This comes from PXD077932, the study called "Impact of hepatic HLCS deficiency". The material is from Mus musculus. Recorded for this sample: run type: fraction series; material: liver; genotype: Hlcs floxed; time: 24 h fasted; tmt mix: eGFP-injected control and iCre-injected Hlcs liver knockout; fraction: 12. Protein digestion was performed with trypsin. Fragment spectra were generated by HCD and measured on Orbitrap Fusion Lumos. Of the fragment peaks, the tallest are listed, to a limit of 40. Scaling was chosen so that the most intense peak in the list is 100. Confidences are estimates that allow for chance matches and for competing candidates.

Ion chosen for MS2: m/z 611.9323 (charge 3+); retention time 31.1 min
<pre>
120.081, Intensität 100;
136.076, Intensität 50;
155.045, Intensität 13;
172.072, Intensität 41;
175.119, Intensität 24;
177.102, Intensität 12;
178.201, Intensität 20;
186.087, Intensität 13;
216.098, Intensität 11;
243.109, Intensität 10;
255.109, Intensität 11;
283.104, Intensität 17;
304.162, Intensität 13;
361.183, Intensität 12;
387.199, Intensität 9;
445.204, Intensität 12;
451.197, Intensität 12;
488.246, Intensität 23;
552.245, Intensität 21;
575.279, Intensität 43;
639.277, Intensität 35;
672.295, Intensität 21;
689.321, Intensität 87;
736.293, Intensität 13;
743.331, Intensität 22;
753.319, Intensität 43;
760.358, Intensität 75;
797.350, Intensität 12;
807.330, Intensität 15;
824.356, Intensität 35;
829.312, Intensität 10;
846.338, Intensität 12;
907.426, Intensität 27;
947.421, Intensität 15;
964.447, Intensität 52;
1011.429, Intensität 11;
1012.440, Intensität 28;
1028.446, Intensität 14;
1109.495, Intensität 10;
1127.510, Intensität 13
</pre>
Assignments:
175.119 → y1 +R
304.162 → y2 +E
451.197 → y3 +M[Oxidation]
552.245 → y4 +T
639.277 → y5 +S
753.319 → y6 +N
824.356 → y7 +A
1028.446 → y9 +GF
172.072 → b2 +GN
243.109 → b3 +A
387.199 → y3-64
488.246 → y4-64
575.279 → y5-64
689.321 → y6-64
736.293 → y6-17
760.358 → y7-64
807.330 → y7-17
907.426 → y8-64
964.447 → y9-64
1011.429 → y9-17
1127.510 → y10-64
155.045 → b2-17
283.104 → b4-17
846.338 → b9-17
186.087 → NA internal
216.098 → TN internal
120.081 → Imm-F
136.076 → Imm-Y
ID: GNAGQTNYGFANSTM[Oxidation]ER
Conf.: 99%
Runners-up: none in contention
Modifications: oxidation on M15
Calculated monoisotopic mass: 1832.7748 Da
Explained intensity: 82%
Protein match: Fatty acid synthase (Fasn, P19096)
Location: 2020-2036
Measured neutral mass: 1832.775 Da
Stretches of unproven order: G1-N2, G4-Y8, G9-F10